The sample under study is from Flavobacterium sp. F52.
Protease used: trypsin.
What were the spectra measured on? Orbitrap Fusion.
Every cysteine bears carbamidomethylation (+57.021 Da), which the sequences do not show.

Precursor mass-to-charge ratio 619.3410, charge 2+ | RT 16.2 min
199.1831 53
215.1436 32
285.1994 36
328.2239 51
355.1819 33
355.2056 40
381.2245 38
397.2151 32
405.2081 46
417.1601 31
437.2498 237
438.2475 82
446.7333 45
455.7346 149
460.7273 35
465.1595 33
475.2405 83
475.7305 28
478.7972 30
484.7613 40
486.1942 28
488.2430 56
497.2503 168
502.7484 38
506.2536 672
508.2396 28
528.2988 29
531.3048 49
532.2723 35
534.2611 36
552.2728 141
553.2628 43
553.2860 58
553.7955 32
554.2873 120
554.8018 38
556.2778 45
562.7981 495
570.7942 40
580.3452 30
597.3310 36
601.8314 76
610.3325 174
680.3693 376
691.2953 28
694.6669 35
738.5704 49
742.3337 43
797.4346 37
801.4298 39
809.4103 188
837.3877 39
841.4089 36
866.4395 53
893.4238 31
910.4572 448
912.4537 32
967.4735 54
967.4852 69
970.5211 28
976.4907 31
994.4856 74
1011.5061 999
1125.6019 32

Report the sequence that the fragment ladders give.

The precursor at m/z 619.3410 with charge 2+ has a neutral mass of 1236.667 Da.

With water plus a proton (19.018) as the starting point, the y ladder from the C-terminus reads:
y(n) 437.2498: +418.2320 = an unassigned stretch
y(n) 552.2728: +115.0230 = D
y(n) 680.3693: +128.0965 = K
y(n) 809.4103: +129.0410 = E
y(n) 910.4572: +101.0469 = T
y(n) 1011.5061: +101.0489 = T
Remainder from the last y ion to MH+: 226.17 = a mass that would fit L/I + L/I

Reading the b ions from the N-terminus, with a proton (1.007) as the start:
b(n) 328.2239: +327.2166 = an unassigned stretch
b(n) 801.4298: +473.2059 = an unassigned stretch
From the final b ion to the whole peptide (MH+ minus water): 418.23 = an unassigned stretch

Together the steps give [gap 226.17]TTEKD[gap 418.2320], with each open stretch written as its mass.

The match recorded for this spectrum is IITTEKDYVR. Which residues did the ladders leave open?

II weighs 226.168, for the gap of 226.17.
YVR weighs 418.233, for the gap of 418.2320.
Its calculated mass is 1236.671 Da, and the precursor gives 1236.667.

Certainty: 0.99
Fragment matches:
| m/z | ion |
|---|---|
| 1011.5061 | y8 |
| 506.2536 | y8^2+ |
| 562.7981 | y9^2+ |
| 910.4572 | y7 |
| 680.3693 | y5 |
| 437.2498 | y3 |
| 809.4103 | y6 |
| 610.3325 | p-H2O^2+ |
| 497.2503 | y8-H2O^2+ |
| 455.7346 | y7^2+ |
| 552.2728 | y4 |
| 554.2873 | y9-NH3^2+ |
| 994.4856 | y8-NH3 |
| 328.2239 | b3 |
| 405.2081 | y6^2+ |
| 446.7333 | y7-H2O^2+ |
| 801.4298 | b7 |
| 534.2611 | y4-H2O |
| 553.7955 | y9-H2O^2+ |
| 893.4238 | y7-NH3 |